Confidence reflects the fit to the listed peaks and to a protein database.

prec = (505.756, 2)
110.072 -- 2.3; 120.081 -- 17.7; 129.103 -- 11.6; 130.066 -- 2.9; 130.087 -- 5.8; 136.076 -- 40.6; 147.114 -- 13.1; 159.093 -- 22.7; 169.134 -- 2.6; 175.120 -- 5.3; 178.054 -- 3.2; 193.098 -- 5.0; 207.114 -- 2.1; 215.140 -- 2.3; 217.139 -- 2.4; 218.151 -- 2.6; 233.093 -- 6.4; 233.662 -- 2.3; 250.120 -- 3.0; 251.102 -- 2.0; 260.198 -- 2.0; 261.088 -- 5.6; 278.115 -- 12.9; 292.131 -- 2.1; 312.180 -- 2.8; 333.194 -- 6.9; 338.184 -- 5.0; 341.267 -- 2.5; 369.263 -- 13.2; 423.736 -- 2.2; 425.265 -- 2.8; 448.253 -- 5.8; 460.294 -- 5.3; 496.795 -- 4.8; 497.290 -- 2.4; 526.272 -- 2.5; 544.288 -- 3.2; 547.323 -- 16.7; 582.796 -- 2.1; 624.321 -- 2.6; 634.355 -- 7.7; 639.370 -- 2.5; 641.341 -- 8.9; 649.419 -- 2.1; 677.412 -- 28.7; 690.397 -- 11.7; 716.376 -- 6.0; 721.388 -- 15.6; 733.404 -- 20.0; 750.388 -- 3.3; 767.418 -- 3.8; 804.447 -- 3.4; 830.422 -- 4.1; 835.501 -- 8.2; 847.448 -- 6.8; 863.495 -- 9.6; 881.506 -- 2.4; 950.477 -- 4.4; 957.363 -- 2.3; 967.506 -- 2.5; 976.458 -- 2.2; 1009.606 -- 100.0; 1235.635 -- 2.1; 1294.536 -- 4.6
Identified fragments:
Imm-Y 136.08
Imm-W 159.09
y(6) 733.40
y(5) 547.32
y(1) 147.11
b(2) 278.12
y(1)-H2O 129.10
y(7) 847.45
y(6)-NH3 716.38
y(1)-NH3 130.09
b(2)-NH3 261.09
y(4) 460.29
y(7)-NH3 830.42
a(2) 250.12
y(2) 218.15
ID: YNWSAK[Carbamyl]AK - highly likely
Calculated monoisotopic mass: 1009.4981 Da; Explained intensity: 34%; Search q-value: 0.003; Species: Homo sapiens; Order not shown by the fragments: A5-K6

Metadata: Source species: Homo sapiens. Proteolysis was carried out with trypsin. The peptides were measured on Orbitrap Exploris 480. Fragments with a clear isotope pattern were recalculated as singly charged ions.